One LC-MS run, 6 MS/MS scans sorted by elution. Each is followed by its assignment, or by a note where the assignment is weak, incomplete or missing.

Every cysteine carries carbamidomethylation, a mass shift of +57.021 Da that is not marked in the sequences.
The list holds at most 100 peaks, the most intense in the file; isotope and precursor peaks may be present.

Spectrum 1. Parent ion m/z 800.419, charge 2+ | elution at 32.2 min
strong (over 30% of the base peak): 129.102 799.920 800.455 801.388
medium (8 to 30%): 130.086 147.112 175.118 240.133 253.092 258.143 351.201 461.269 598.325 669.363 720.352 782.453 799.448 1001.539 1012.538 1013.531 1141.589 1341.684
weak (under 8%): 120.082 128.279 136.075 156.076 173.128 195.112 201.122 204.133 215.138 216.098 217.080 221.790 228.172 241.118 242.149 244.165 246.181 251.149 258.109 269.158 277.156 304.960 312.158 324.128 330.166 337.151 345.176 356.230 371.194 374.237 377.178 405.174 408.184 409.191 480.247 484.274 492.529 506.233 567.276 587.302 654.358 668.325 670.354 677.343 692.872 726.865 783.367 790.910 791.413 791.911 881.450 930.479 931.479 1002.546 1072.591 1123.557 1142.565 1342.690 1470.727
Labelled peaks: y1 147.112 | y2 246.181 | y3 374.237 | y4 461.269 | y5 598.325 | y6 669.363 | y7 782.453 | y9 1012.538 | y10 1141.589 | y12 1341.684 | y13 1470.727 | b2 258.143 | b3 345.176 | b5 587.302 | b8 930.479 | b12^2 677.343 | b13^2 726.865 | y1-H2O 129.102 | y1-NH3 130.086 | y2-H2O 228.172 | y3-H2O 356.230 | y10-H2O 1123.557 | b2-H2O 240.133 | b2-NH3 241.118 | b6-H2O 670.354 | b12-H2O^2 668.325 | p-H2O^2 790.910 | p^2 799.920 | internal-SL-CO 173.128 | internal-SL 201.122 | internal-SQ 216.098 | internal-ES 217.080 | internal-ESL 330.166 | p-H2O^2 iso1 791.413 | p-H2O^2 iso2 791.911 | b8 iso1 931.479 | y12 iso1 1342.690
Candidate peptides: {"KESLETEIAHSQVK picked at isotope +1": "very strong"}
Theoretical neutral mass: 1597.8312 Da; Share of listed intensity explained: 48%; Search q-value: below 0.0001; Source protein: Intraflagellar transport protein 74 homolog (Ift74, Q8BKE9); Residues: 258-271

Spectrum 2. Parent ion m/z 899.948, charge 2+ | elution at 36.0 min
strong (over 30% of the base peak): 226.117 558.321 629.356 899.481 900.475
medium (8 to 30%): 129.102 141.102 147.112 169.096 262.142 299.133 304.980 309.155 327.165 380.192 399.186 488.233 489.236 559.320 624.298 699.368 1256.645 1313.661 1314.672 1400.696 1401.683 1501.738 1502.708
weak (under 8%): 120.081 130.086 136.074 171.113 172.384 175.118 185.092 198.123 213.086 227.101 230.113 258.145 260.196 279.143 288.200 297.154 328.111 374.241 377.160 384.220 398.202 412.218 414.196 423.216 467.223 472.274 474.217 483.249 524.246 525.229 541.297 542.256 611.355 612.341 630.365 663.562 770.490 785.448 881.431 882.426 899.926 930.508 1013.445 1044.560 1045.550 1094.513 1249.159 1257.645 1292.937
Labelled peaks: y1 147.112 | y2 260.196 | y3 374.241 | y5 558.321 | y6 629.356 | y9 930.508 | y10 1044.560 | y12 1256.645 | y13 1313.661 | y14 1400.696 | y15 1501.738 | b2 169.096 | b3 297.154 | b4 398.202 | b6 542.256 | y1-H2O 129.102 | y1-NH3 130.086 | y5-NH3 541.297 | y6-H2O 611.355 | y6-NH3 612.341 | b3-H2O 279.143 | b4-H2O 380.192 | b5-H2O 467.223 | b6-H2O 524.246 | b6-NH3 525.229 | a2 141.102 | internal-PS 185.092 | internal-PQ-CO 198.123 | internal-PD 213.086 | internal-PQ 226.117 | internal-QT 230.113 | internal-PSN 299.133 | internal-PQT-H2O 309.155 | internal-PQT 327.165 | internal-PSNL 412.218 | internal-PQTS 414.196 | y5 iso1 559.320 | y12 iso1 1257.645 | y13 iso1 1314.672
Candidate peptides: {"APQTSGPDNSTLAPSNLK picked at isotope +1": "very strong"}
Theoretical neutral mass: 1796.8905 Da; Share of listed intensity explained: 56%; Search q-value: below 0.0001; Source protein: Zinc finger protein 217 (Zfp217, Q3U0X6); Residues: 796-813

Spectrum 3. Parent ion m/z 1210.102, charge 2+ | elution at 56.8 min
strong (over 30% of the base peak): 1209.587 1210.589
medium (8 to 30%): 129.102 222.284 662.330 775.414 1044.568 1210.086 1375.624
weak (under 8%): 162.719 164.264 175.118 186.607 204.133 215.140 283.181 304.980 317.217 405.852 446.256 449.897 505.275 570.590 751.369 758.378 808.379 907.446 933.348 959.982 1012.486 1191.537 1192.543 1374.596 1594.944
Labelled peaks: y2 204.133 | y3 317.217 | y4 446.256 | y6 662.330 | y7 775.414 | y18^2 959.982 | b7 751.369 | b13 1375.624 | y1-H2O 129.102
Candidate peptides: {"LSNADIHGVHSEN[Deamidated]GLVLSEELGK": "strong"}
Theoretical neutral mass: 2418.2027 Da; Share of listed intensity explained: 20%; Source protein: OTU domain-containing protein 4 (Otud4, B2RRE7); Residues: 299-321

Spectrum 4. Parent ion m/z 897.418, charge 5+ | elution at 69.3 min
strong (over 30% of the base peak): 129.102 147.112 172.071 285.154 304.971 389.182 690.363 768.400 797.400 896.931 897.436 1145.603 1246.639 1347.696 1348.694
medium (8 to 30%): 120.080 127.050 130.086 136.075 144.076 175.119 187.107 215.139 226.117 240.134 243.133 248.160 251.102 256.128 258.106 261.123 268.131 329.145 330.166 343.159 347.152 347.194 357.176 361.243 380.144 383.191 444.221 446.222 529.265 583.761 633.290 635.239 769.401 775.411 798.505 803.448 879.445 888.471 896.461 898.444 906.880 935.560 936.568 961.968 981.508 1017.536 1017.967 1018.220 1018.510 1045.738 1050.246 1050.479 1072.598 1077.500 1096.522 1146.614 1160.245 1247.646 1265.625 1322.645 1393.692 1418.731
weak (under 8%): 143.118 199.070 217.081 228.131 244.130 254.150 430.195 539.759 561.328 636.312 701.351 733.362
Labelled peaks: y1 147.112 | y2 248.160 | y3 361.243 | y8 798.505 | y9 935.560 | b2 172.071 | b3 285.154 | y1-H2O 129.102 | y1-NH3 130.086 | y23-H2O^2 1322.645 | b3-NH3 268.131 | a2 144.076 | internal-PAG 226.117 | internal-ESL 330.166 | internal-LQD 357.176 | imm. F 120.080 | imm. Y 136.075 | y9 iso1 936.568
Candidate peptides: {"NGLEGSSEETSFHDESLQDDREEIENNAYHIHPAGIVLTK picked at isotope +2": "weak"}

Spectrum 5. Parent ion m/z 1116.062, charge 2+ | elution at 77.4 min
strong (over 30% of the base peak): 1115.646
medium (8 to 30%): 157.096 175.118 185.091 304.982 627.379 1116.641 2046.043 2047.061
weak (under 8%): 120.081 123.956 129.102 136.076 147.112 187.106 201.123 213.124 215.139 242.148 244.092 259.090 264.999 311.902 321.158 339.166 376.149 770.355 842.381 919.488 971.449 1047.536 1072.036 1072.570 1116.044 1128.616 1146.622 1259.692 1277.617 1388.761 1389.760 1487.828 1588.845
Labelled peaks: y1 175.118 | y5 627.379 | y7 919.488 | y8 1047.536 | y9 1146.622 | y10 1259.692 | y11 1388.761 | y12 1487.828 | y13 1588.845 | y18 2046.043 | y19^2 1072.036 | b2 185.091 | b4 339.166 | b9 842.381 | b10 971.449 | y9-H2O 1128.616 | b4-H2O 321.158 | a2 157.096 | internal-TV 201.123 | imm. Y 136.076 | y11 iso1 1389.760 | y18 iso1 2047.061
Candidate peptides: {"SPPGSSETVELVQYEPELLR picked at isotope +1": "very strong"}
Theoretical neutral mass: 2229.1165 Da; Share of listed intensity explained: 47%; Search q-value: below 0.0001; Source protein: BCL-6 corepressor-like protein 1 (Bcorl1, A2AQH4); Residues: 1749-1768

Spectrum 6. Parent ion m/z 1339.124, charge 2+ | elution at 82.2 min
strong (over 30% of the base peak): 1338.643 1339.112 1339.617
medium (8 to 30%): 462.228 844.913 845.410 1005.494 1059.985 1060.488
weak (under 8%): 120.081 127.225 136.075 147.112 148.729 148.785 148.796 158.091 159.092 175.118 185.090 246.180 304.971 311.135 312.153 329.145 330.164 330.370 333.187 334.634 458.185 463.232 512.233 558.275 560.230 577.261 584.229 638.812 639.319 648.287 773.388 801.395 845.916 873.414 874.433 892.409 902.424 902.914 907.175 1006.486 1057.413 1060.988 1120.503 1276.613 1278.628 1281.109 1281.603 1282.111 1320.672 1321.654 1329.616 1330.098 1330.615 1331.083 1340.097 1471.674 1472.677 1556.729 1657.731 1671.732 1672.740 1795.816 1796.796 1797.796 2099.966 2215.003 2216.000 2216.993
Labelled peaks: y1 175.118 | y3 333.187 | y4 462.228 | y5 577.261 | y6 648.287 | y8 892.409 | y9 1005.494 | y10 1120.503 | y11 1276.613 | y11^2 638.812 | y14^2 801.395 | y15^2 844.913 | y16^2 902.424 | y18^2 1059.985 | y22^2 1281.109 | b3 330.164 | b5 558.275 | b13 1556.729 | b14 1671.732 | b18 2099.966 | b19 2215.003 | y1-NH3 158.091 | y5-NH3 560.230 | y13-NH3 1471.674 | b3-H2O 312.153 | p-H2O^2 1329.616 | p-NH3^2 1330.098 | imm. W 159.092 | y4 iso1 463.232 | y11^2 iso1 639.319 | y15^2 iso1 845.410 | y15^2 iso2 845.916 | y18^2 iso1 1060.488 | y18^2 iso2 1060.988 | y22^2 iso1 1281.603 | y22^2 iso2 1282.111 | y13-NH3 iso1 1472.677 | b14 iso1 1672.740 | b19 iso1 2216.000 | b19 iso2 2216.993
Candidate peptides: {"DTILDWEDSLPDRDLMLADEASR picked at isotope +1": "very strong"}
Theoretical neutral mass: 2675.2385 Da; Share of listed intensity explained: 40%; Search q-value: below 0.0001; Source protein: NAD-dependent protein deacylase sirtuin-6 (Sirt6, P59941); Residues: 183-205

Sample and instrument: The sample is from Mus musculus. Proteomic profiling of mouse male germ cells isolated at nine sub-stages of spermatogenesis, from spermatogonia through meiosis to round spermatids. Each sample's peptides were split into five high-pH fractions and each fraction was analysed three times. Conditions of this sample: material: male germ cells; fraction: fraction 1. Digestion protease: trypsin. Acquisition details: instrument Q Exactive HF, fragmentation HCD.